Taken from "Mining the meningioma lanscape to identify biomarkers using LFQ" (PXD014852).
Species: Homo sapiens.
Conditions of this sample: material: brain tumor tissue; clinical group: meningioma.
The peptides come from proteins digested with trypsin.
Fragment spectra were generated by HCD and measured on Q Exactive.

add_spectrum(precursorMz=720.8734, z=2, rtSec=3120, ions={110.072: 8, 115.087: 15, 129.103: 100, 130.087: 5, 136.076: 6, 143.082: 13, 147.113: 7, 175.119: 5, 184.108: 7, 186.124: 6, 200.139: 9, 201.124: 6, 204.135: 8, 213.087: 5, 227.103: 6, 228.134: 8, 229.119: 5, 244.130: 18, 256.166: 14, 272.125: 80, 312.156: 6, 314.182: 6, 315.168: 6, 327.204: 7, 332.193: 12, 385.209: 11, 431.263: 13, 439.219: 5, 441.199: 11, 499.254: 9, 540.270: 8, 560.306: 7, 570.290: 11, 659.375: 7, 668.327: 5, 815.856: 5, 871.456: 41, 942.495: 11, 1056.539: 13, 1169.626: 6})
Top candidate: [+57.0215]-VDINAPDVEVQGK (prob. 0.70)
Neutral mass: 1439.732 Da
Explained peaks:
a1	129.103
y1-NH3	130.087
y1	147.113
y2-H2O	186.124
internal-IN-CO	200.139
internal-DI-CO	201.124
y2	204.135
internal-PD	213.087
internal-IN	228.134
internal-DI	229.119
a2	244.130
b2	272.125
internal-PDV	312.156
y3-H2O	314.182
y3-NH3	315.168
y3	332.193
b3	385.209
y4	431.263
internal-PDVE	441.199
b4	499.254
internal-PDVEV	540.270
y5	560.306
b5	570.290
y6	659.375
internal-PDVEVQ	668.327
y8	871.456
y9	942.495
y10	1056.539
y11	1169.626